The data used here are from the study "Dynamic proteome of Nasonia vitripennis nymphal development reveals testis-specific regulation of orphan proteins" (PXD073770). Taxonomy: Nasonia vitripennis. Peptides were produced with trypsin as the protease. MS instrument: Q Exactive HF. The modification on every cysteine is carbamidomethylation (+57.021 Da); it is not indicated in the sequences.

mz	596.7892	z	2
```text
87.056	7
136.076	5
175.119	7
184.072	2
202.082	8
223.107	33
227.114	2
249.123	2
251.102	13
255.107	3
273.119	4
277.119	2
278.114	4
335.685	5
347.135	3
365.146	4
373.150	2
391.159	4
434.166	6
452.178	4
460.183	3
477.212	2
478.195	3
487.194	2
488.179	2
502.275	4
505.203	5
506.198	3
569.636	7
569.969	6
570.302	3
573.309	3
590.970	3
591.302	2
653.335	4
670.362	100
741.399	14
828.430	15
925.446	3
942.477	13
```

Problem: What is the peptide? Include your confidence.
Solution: SYNSAPAAQQR
Confidence: confident

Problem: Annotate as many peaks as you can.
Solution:
m/z 87.056: Imm-N
m/z 136.076: Imm-Y
m/z 175.119: y1
m/z 184.072: int(NS-H2O)
m/z 202.082: int(NS)
m/z 223.107: a2
m/z 251.102: b2
m/z 255.107: int(NSA-H2O)
m/z 273.119: int(NSA)
m/z 278.114: int(YN)
m/z 335.685: y6 2+
m/z 347.135: b3-H2O
m/z 365.146: b3
m/z 434.166: b4-H2O
m/z 452.178: b4
m/z 502.275: y4
m/z 505.203: b5-H2O
m/z 573.309: y5
m/z 653.335: y6-NH3
m/z 670.362: y6
m/z 741.399: y7
m/z 828.430: y8
m/z 925.446: y9-NH3
m/z 942.477: y9

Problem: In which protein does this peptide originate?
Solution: Uncharacterized protein (A0A7M7HIP3), residues 54 to 64 (not unique: other genes encoding it, 3).

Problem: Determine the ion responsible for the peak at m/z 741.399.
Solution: The signal at m/z 741.399 corresponds to y7, namely the last 7 residues (APAAQQR), charge 1+.